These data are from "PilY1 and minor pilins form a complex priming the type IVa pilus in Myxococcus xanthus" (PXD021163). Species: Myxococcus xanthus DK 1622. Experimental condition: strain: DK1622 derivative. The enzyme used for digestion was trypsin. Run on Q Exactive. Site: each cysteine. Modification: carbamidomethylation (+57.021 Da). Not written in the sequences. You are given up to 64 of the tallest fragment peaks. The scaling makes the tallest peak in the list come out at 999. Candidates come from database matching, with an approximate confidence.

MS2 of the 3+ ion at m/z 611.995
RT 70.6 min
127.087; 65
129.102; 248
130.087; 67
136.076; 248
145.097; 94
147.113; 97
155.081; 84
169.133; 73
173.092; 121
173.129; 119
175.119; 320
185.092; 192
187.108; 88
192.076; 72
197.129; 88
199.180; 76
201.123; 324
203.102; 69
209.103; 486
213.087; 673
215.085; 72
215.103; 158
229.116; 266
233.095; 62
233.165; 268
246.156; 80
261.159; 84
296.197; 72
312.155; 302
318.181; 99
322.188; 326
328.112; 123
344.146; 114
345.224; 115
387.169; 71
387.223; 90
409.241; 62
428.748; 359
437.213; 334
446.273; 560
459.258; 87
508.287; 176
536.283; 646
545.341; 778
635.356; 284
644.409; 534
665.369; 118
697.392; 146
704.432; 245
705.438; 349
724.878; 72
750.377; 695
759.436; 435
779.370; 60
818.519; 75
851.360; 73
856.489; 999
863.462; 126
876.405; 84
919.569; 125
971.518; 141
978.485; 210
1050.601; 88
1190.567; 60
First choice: AHIDVVDIDPDVVTVAR
Probability: 99%
PTMs: none
Elemental formula: C80H132N22O27
Calculated monoisotopic mass: 1832.9632 Da
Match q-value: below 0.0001
Neutral mass: 1832.963 Da
Residues the ladder does not order: A1-H2
Assignments: 173.129 [VT-CO internal]; 175.119 [y1+]; 185.092 [DP-CO internal]; 187.108 [DV-CO internal]; 201.123 [VT internal]; 209.103 [b2+]; 213.087 [DP internal]; 215.103 [DV internal]; 229.116 [ID internal]; 246.156 [y2+]; 312.155 [PDV internal]; 318.181 [b6++]; 322.188 [b3+]; 328.112 [DPD internal]; 344.146 [DID internal]; 345.224 [y3+]; 428.748 [y8++]; 437.213 [b4+]; 446.273 [y4+]; 508.287 [a5+]; 536.283 [b5+]; 545.341 [y5+]; 635.356 [b6+]; 644.409 [y6+]; 750.377 [b7+]; 759.436 [y7+]; 856.489 [y8+]; 863.462 [b8+]; 971.518 [y9+]; 978.485 [b9+]; 1190.567 [b11+]